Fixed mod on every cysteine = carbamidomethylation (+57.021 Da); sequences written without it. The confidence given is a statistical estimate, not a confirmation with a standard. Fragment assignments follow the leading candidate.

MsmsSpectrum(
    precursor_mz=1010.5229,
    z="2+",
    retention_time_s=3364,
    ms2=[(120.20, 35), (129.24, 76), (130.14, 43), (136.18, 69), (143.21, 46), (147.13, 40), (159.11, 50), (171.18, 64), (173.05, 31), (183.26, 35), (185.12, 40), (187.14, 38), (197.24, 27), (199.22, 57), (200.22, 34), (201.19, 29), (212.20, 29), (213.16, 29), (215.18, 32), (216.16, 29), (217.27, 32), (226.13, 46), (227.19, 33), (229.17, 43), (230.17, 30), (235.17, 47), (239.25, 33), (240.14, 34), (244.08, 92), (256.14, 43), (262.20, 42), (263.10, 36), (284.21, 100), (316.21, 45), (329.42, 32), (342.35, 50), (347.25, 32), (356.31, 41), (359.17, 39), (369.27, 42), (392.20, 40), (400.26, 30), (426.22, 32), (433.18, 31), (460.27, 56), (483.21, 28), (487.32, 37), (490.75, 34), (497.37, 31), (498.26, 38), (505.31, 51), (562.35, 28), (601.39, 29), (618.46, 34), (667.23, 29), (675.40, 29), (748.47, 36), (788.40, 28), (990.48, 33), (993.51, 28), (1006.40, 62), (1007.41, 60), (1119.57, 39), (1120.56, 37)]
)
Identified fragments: 120.20 (immonium F) | 143.21 (a2+) | 147.13 (y1+) | 171.18 (b2+) | 226.13 (y2-H2O+) | 244.08 (y2+) | 256.14 (a3+) | 284.21 (b3+) | 487.32 (y4+) | 601.39 (y5+) | 748.47 (y6+) | 788.40 (b7+) | 1006.40 (y9+) | 1119.57 (y10+)
Ranked matches:
  GLLIDFEIIGSNFNNEPK, 0.99
PTMs: none
Formula: C92H142N22O29
Calculated monoisotopic mass: 2019.0313 Da
Backbone bonds with an ion: 10 of 17
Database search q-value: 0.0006
Neutral mass: 2019.031 Da

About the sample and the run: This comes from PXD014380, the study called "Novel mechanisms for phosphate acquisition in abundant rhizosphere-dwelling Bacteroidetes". The sample was taken from Flavobacterium sp. 316. The peptides come from proteins digested with trypsin. The instrument used was Orbitrap Fusion ETD. Fragments were measured at unit resolution, so match them within 0.5 m/z.